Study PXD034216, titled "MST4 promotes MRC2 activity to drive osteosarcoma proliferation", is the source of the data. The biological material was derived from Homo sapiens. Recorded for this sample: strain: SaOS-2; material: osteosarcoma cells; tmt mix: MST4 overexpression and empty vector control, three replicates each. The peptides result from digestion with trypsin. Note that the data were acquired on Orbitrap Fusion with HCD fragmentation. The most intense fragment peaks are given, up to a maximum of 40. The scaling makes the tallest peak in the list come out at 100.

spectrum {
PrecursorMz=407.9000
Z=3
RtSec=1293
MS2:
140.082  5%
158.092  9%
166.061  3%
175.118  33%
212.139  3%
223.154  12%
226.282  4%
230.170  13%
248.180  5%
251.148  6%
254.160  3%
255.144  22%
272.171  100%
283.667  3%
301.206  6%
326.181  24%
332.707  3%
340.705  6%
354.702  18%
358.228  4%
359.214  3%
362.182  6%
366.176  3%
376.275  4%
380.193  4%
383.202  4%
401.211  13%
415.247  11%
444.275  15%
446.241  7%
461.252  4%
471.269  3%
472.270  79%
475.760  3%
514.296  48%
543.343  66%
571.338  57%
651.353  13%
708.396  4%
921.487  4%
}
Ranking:
#1 (tmt)-AGGGVHIEPR - 99%
Mods: a TMT 6/10/11-plex tag on the N-terminus
Explained intensity: 91%
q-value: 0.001
Protein match: NADH dehydrogenase [ubiquinone] 1 beta subcomplex subunit 2, mitochondrial (NDUFB2, O95178)
Measured neutral mass: 1220.678 Da
Annotation:
175.12,y1
272.17,y2
401.21,y3
514.30,y4
651.35,y5
326.18,y5++
921.49,y9
301.21,b1
358.23,b2
415.25,b3
472.27,b4
571.34,b5
708.40,b6
354.70,b6++
475.76,b8++
158.09,y1-NH3
254.16,y2-H2O
255.14,y2-NH3
383.20,y3-H2O
444.28,a4
543.34,a5
223.15,int(HI-CO)
251.15,int(HI)
362.18,int(HIE-H2O)
380.19,int(HIE)
230.17,intact tag